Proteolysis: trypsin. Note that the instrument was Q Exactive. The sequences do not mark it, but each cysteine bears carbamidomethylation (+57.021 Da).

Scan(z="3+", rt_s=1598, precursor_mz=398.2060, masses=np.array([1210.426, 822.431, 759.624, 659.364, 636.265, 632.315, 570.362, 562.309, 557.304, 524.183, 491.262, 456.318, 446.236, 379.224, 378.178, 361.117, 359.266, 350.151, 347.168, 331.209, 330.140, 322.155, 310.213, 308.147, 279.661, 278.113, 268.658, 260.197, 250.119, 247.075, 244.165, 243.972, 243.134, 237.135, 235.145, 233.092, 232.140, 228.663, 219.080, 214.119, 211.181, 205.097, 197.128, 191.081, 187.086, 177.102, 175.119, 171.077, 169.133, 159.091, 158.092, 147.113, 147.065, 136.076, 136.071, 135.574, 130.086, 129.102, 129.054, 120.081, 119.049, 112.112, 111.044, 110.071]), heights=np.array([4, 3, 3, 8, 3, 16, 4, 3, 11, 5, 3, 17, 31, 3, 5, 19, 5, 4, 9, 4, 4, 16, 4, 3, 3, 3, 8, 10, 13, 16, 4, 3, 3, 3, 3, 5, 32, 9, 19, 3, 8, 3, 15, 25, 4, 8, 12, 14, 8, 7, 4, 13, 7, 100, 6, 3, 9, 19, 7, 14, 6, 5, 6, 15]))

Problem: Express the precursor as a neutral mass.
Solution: From (m/z − 1.00728) × 3 we get 1191.596 Da.

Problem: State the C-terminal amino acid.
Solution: Lysine, K.

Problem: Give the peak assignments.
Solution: 147.113 -> y1 +K, 260.197 -> y2 +I, 359.266 -> y3 +V, 456.318 -> y4 +P, 228.663 -> y4++, 570.362 -> y5 +N, 247.075 -> b2 +DM, 361.117 -> b3 +N, 524.183 -> b4 +Y, 129.102 -> y1-H2O, 130.086 -> y1-NH3, 219.080 -> a2, 310.213 -> int PVI, 136.076 -> immonium Y

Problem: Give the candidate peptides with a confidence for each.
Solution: DMNYVNPVIK
Match confidence: almost certain
Other possibilities: -

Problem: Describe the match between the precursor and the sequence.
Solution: Calculated m/z: 398.2059; error: +0.3 ppm.

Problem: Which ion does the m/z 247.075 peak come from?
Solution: The m/z 247.075 peak is b2, meaning the first 2 residues (DM), charge 1+.